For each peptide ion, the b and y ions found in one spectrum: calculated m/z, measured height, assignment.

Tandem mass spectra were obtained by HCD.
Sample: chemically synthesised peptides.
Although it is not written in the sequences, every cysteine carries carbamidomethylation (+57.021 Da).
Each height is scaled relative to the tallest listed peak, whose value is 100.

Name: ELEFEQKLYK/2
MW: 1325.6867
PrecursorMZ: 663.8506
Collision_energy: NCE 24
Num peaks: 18
147.113 41 y_1+
243.134 41 b_2+
310.176 59 y_2+
372.177 41 b_3+
423.260 18 y_3+
478.266 30 y_7++
542.787 92 y_8++
551.355 15 y_4+
590.798 4 b_9++
599.329 44 y_9++
679.414 33 y_5+
776.346 5 b_6+
808.456 52 y_6+
904.441 5 b_7+
955.525 100 y_7+
1017.525 40 b_8+
1084.567 87 y_8+
1180.589 37 b_9+

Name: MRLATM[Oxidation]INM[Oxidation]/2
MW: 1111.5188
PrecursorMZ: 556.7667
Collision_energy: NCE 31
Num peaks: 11
166.053 96 y_1+
280.096 100 y_2+
288.149 17 b_2+
360.680 28 b_6++
393.180 14 y_3+
401.233 7 b_3+
472.270 34 b_4+
573.318 27 b_5+
720.353 97 b_6+
833.437 77 b_7+
947.480 49 b_8+

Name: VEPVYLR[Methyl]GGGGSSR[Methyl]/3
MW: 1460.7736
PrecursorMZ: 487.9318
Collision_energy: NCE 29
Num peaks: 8
229.118 10 b_2+
381.204 2 y_8++
437.746 5 y_9++
519.278 47 y_10++
568.812 23 y_11++
591.284 2 y_7+
617.339 100 y_12++
681.860 3 y_13++

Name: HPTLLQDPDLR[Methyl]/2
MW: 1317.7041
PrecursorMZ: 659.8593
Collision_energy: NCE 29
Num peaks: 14
189.135 11 y_1+
235.119 98 b_2+
302.219 100 y_2+
449.251 2 b_4+
514.298 51 y_4+
591.330 38 y_10++
629.325 11 y_5+
757.384 14 y_6+
805.420 14 b_7+
870.468 13 y_7+
983.552 15 y_8+
1017.500 19 b_9+
1084.600 36 y_9+
1181.652 20 y_10+

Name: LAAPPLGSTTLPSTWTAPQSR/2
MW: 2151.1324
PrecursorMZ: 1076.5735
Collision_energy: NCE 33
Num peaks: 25
175.119 2 y_1+
185.128 5 b_2+
256.166 2 b_3+
353.218 2 b_4+
487.262 15 y_4+
558.299 5 y_5+
563.355 2 b_6+
620.377 3 b_7+
659.347 5 y_6+
707.409 2 b_8+
845.426 5 y_7+
900.468 5 y_17++
909.504 2 b_10+
946.474 2 y_8+
948.994 100 y_18++
984.513 2 y_19++
1022.588 2 b_11+
1033.506 2 y_9+
1130.559 43 y_10+
1243.643 6 y_11+
1344.691 4 y_12+
1445.738 3 y_13+
1532.770 3 y_14+
1589.792 6 y_15+
1799.929 3 y_17+

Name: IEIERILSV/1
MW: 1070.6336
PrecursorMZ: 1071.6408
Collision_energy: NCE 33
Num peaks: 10
243.134 79 b_2+
356.218 28 b_3+
485.261 13 b_4+
587.388 82 y_5+
641.362 100 b_5+
716.430 17 y_6+
754.446 17 b_6+
829.514 97 y_7+
867.530 27 b_7+
954.562 27 b_8+

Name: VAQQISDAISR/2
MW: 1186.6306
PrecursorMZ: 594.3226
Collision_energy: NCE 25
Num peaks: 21
171.113 14 b_2+
175.119 7 y_1+
262.151 14 y_2+
299.171 21 b_3+
375.235 7 y_3+
381.211 1 y_7++
427.230 20 b_4+
445.241 2 y_8++
446.272 11 y_4+
509.270 33 y_9++
540.314 17 b_5+
544.788 11 y_10++
561.299 17 y_5+
627.346 1 b_6+
648.331 100 y_6+
761.415 63 y_7+
813.410 2 b_8+
889.474 57 y_8+
926.494 1 b_9+
1017.532 14 y_9+
1088.569 5 y_10+